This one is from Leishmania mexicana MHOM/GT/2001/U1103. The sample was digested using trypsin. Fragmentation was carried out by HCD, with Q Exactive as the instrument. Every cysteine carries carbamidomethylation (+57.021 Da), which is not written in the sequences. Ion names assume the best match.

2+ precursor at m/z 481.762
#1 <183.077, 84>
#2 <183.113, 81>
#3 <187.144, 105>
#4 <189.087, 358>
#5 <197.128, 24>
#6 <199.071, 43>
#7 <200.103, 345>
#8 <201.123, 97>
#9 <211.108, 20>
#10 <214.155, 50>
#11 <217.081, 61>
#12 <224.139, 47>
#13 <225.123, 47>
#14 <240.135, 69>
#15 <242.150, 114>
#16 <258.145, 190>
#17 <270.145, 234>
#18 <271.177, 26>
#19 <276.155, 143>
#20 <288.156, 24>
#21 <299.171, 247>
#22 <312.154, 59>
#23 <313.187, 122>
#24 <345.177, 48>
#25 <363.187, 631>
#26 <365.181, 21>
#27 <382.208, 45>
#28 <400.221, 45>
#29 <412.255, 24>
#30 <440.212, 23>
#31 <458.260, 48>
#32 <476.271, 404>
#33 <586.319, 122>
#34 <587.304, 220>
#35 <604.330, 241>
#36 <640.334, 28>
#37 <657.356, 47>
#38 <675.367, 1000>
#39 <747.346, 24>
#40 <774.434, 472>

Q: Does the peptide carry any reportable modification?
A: No modifications to list.

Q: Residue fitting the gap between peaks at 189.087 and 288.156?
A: Here the gap is 99.069, a match for valine (V) with its residue mass of 99.068.

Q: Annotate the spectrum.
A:
  276.155 y2 +EK
  363.187 y3 +S
  476.271 y4 +L
  604.330 y5 +Q
  675.367 y6 +A
  774.434 y7 +V
  189.087 b2 +ST
  288.156 b3 +V
  258.145 y2-H2O
  345.177 y3-H2O
  458.260 y4-H2O
  586.319 y5-H2O
  587.304 y5-NH3
  657.356 y6-H2O
  270.145 b3-H2O
  183.113 int(TV-H2O)
  199.071 int(SE-H2O)
  200.103 int(AQ)
  201.123 int(TV)
  214.155 int(QL-CO)
  217.081 int(SE)
  242.150 int(QL)
  299.171 int(VAQ)
  313.187 int(AQL)
  400.221 int(TVAQ)
  412.255 int(VAQL)

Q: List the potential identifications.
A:
  STVAQLSEK, probability 99%

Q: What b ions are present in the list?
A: b2 and b3.

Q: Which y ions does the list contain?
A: y2, y3, y4, y5, y6 and y7.